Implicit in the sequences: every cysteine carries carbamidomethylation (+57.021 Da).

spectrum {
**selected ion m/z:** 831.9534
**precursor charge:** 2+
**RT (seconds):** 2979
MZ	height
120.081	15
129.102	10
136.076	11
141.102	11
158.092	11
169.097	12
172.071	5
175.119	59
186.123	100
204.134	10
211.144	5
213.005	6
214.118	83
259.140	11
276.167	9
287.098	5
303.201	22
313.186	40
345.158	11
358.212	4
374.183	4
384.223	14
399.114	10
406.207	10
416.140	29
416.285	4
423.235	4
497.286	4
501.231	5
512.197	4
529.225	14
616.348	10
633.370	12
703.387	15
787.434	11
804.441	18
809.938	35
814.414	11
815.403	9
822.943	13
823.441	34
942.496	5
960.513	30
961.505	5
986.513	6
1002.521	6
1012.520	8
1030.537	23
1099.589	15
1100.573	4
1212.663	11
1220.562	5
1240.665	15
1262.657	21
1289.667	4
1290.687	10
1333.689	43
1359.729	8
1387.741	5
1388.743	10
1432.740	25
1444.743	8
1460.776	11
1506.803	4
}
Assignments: {"120.081": "immonium F", "136.076": "immonium Y", "158.092": "y(1)-NH3", "175.119": "y(1)", "186.123": "a(2)", "211.144": "int PL", "214.118": "b(2)", "259.140": "y(2)-NH3", "276.167": "y(2)", "313.186": "b(3)", "358.212": "int PLF", "384.223": "b(4)", "406.207": "y(3)-NH3", "423.235": "y(3)", "616.348": "y(5)-NH3", "633.370": "y(5)", "703.387": "b(6)", "814.414": "b(7)-H2O", "815.403": "b(7)-NH3", "822.943": "precursor-H2O 2+", "823.441": "precursor-NH3 2+", "942.496": "y(8)-H2O", "960.513": "y(8)", "1012.520": "b(9)-H2O", "1030.537": "b(9)", "1099.589": "y(9)-NH3", "1240.665": "b(11)", "1262.657": "y(10)-NH3", "1333.689": "y(11)-NH3", "1387.741": "b(12)"}
Leading candidate: NVVAYREPTPLFTR - 99%
Mods: none
Precursor error: +2.0 ppm
Cleavages seen: 8 of 13
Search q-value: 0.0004
Protein: Ribonuclease E (rne, N0B2L6)
Measured neutral mass: 1661.892 Da

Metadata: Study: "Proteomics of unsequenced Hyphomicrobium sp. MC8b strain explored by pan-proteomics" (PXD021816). Source species: Hyphomicrobium sp. MC8b. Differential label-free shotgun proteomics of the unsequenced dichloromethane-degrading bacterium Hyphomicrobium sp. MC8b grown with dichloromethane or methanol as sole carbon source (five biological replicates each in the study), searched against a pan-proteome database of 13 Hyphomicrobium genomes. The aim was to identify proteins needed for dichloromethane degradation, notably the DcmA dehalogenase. Protein cleavage by trypsin. The peptides were measured on Q Exactive HF.